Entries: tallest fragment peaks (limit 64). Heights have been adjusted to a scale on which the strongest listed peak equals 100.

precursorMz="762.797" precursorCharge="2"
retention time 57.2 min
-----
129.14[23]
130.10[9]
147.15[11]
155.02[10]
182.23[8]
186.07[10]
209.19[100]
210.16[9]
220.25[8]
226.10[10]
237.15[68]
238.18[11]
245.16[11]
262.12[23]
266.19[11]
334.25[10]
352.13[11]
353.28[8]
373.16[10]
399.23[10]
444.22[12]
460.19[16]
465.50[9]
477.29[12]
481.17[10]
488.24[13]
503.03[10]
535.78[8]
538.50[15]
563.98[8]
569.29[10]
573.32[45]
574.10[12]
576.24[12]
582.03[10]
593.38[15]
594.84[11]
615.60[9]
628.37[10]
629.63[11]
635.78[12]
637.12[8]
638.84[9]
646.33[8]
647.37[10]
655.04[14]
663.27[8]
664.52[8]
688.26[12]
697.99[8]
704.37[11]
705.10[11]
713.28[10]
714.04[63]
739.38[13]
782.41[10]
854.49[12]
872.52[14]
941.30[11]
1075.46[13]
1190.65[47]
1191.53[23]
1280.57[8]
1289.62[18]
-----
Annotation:
- y1, 147.15
- y2, 262.12
- b2, 237.15
- b3, 352.13
- b4, 481.17
- b6, 739.38
- b7, 854.49
- y1-H2O, 129.14
- y2-NH3, 245.16
- y3-H2O, 373.16
- y4-H3PO4, 460.19
- y5-H3PO4, 573.32
- y6-H3PO4, 688.26
- y9-H3PO4, 1075.46
- y9-H3PO4^2, 538.50
- y10-H3PO4, 1190.65
- y11-H3PO4, 1289.62
- b2-NH3, 220.25
- b3-H2O, 334.25
- b11-H3PO4, 1280.57
- a2, 209.19
- p-H3PO4^2, 714.04
- y10-H3PO4+i, 1191.53
Candidate peptides:
#1 HVDEEEDLS[Phospho]EDK - 99%
Theoretical neutral mass: 1523.5665 Da
Intensity explained: 58%
Bond coverage: 7 of 11
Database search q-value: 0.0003
Protein match: Chromatin structure-remodeling complex subunit RSC7 (NPL6, P32832)
Precursor neutral mass: 1523.579 Da
Residues the ladder does not order: H1-V2, L8-E10

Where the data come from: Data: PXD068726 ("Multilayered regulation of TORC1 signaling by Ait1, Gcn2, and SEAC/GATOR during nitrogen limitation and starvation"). In terms of species, the sample is from Saccharomyces cerevisiae. Proteins reduced/alkylated (TCEP, iodoacetamide), digested with LysC then trypsin, C18 desalted, phosphopeptides enriched with Ti(IV)-IMAC (flow-through kept for total protein); label-free LC-MS/MS on Orbitrap Fusion Lumos. Protein cleavage by trypsin. The mass spectrometer was Orbitrap Fusion Lumos. Expect fragment mass errors of up to 0.5 m/z.